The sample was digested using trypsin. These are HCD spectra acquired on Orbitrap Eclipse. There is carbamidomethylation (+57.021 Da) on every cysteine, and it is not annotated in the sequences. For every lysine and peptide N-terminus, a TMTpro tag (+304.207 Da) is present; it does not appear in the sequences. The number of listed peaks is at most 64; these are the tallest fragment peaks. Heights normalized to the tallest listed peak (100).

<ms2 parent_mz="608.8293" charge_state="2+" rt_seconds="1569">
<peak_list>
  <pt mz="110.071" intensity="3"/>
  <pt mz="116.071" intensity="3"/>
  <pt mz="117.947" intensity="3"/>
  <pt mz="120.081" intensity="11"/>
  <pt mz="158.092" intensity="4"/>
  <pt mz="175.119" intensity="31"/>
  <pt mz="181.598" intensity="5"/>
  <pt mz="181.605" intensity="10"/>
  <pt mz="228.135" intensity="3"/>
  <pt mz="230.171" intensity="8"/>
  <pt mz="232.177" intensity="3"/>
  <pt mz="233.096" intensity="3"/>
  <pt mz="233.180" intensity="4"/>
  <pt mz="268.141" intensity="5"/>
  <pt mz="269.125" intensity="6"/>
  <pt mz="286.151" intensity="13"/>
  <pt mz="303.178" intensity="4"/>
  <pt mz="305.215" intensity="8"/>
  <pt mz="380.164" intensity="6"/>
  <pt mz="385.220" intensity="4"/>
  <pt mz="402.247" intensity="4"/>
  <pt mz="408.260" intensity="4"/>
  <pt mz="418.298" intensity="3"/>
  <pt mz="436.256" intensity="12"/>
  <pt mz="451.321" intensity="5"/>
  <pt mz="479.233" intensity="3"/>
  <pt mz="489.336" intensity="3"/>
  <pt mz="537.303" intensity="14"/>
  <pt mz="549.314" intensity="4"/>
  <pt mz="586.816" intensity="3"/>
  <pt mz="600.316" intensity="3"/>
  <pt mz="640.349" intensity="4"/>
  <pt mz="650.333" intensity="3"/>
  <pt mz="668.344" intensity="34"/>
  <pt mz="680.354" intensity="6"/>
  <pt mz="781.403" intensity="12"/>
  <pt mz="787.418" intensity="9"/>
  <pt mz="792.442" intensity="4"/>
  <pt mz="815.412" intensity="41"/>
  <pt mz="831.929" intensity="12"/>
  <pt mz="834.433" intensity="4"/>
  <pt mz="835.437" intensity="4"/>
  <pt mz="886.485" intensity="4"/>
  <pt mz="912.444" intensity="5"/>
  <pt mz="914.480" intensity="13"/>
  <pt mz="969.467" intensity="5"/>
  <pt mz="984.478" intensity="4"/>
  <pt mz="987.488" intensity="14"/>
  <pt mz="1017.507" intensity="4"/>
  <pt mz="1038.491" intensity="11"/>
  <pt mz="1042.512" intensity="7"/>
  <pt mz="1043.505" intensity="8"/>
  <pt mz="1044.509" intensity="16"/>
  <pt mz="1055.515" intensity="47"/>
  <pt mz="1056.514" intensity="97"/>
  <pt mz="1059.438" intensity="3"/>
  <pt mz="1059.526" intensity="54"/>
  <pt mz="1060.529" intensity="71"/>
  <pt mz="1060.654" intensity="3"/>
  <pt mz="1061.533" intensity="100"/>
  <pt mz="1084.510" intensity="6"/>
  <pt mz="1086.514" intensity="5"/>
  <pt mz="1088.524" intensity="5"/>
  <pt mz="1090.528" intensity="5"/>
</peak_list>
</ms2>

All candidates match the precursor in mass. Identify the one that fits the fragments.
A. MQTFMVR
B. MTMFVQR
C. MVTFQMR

MTMFVQR, choice B.

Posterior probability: 99%
Fragment annotation: F immonium at 120.081; y1-NH3 at 158.092; y1 at 175.119; y2-NH3 at 286.151; y2 at 303.178; tag ion at 305.215; internal TMF at 380.164; y3-NH3 at 385.220; y3 at 402.247; a1 at 408.260; b1 at 436.256; internal TMFV at 479.233; b2 at 537.303; y4 at 549.314; p-NH3++ at 600.316; a3 at 640.349; b3-H2O at 650.333; b3 at 668.344; y5 at 680.354; y6 at 781.403; a4 at 787.418; b4 at 815.412; a5 at 886.485; b5 at 914.480